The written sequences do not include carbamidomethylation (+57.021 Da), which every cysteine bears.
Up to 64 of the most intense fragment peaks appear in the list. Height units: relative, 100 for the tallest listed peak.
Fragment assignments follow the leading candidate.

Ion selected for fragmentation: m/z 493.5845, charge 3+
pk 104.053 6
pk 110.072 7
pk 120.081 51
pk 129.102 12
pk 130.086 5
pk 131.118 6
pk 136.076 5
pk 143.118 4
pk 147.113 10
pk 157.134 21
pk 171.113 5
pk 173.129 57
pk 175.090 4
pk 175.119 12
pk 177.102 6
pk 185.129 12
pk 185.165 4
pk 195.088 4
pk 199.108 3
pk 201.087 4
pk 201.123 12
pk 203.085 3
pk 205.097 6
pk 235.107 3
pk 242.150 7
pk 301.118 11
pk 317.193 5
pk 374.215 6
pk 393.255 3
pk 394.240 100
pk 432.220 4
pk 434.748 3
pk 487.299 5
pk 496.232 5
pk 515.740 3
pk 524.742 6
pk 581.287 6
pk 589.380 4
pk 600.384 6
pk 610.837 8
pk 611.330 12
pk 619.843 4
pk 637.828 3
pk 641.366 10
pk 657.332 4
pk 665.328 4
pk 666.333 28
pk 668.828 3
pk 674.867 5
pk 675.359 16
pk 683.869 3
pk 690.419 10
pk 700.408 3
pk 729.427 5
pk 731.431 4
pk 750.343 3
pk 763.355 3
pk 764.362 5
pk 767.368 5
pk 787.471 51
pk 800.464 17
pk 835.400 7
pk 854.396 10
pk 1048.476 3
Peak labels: 175.119 is y1 +R | 317.193 is y3 +AA | 432.220 is y4 +D | 767.368 is y7 +TSF | 854.396 is y8 +S | 496.232 is y9^2 +H | 1048.476 is y10 +G | 524.742 is y10^2 | 581.287 is y11^2 +I | 637.828 is y12^2 +L | 205.097 is b2 +FG | 750.343 is y7-NH3 | 515.740 is y10-H2O^2 | 657.332 is y13-H2O^2 | 177.102 is a2 | 110.072 is immonium H | 120.081 is immonium F
Call: FGLIGHSTSFDAAR
How sure: firm, 99%
Mods: none; Theoretical neutral mass: 1477.7314 Da; Precursor mass error: +0.2 ppm; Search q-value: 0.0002; Precursor neutral mass: 1477.732 Da; Order not shown by the fragments: F1-G2, T8-F10

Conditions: Recorded for this sample: organism: Synechococcus; treatment: cyanophage infection. Digestion: trypsin. For these measurements the instrument was Q Exactive and fragmentation was done by HCD.